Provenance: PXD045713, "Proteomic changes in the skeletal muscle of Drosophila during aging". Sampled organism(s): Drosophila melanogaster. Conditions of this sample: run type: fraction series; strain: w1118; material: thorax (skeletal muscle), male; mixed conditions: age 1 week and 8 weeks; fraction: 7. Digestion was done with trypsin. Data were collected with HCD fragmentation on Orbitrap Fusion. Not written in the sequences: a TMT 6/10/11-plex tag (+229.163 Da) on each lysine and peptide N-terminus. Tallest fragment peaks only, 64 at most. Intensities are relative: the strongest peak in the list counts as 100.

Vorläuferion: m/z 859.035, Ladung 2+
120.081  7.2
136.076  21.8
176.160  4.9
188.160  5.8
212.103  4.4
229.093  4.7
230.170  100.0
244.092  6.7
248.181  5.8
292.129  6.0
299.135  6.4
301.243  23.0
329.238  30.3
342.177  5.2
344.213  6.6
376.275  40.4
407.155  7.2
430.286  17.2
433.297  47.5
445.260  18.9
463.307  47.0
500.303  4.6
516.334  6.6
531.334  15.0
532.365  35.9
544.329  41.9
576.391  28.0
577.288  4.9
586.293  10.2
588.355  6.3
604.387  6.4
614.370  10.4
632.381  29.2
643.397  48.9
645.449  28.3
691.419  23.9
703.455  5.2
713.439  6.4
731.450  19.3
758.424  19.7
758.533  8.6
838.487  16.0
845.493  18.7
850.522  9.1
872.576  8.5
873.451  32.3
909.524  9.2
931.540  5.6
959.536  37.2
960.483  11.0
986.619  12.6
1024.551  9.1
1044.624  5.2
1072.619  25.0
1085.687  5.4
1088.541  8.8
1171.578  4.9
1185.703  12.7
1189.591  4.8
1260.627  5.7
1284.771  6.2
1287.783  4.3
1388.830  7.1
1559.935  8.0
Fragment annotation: 376.275 y1 +K | 433.297 y2 +G | 532.365 y3 +V | 645.449 y4 +I | 758.533 y5 +I | 872.576 y6 +N | 986.619 y7 +N | 1085.687 y8 +V | 1287.783 y10 +TT | 1388.830 y11 +T | 329.238 b1 +V | 430.286 b2 +T | 531.334 b3 +T | 632.381 b4 +T | 731.450 b5 +V | 845.493 b6 +N | 959.536 b7 +N | 1072.619 b8 +I | 1185.703 b9 +I | 1284.771 b10 +V | 614.370 b4-H2O | 713.439 b5-H2O | 301.243 a1 | 604.387 a4 | 703.455 a5 | 931.540 a7 | 1044.624 a8 | 850.522 precursor-NH3²⁺ | 229.093 internal-NN | 342.177 internal-NNI | 230.170 intact tag
Assignment: VTTTVNNIIVGK
Match confidence: almost certain
Elemental formula: C71[13C]8H139N17[15N]2O22
Intensity explained: 57%
Bond coverage: 11 of 11
Protein: Oxysterol-binding protein (Osbp, O18397)
Order not fixed by the main ion series: none
Probable second peptide in the scan: NTVVDDSQTAYQDAFDISK [z=3] - 445.260 b2 | 463.307 y2 | 544.329 b3 | 576.391 y3 | 643.397 b4 | 691.419 y4 | 758.424 b5 | 838.487 y5 | 873.451 b6 | 909.524 y6 | 960.483 b7 | 1024.551 y7 | 1088.541 b8 | 1189.591 b9 | 1260.627 b10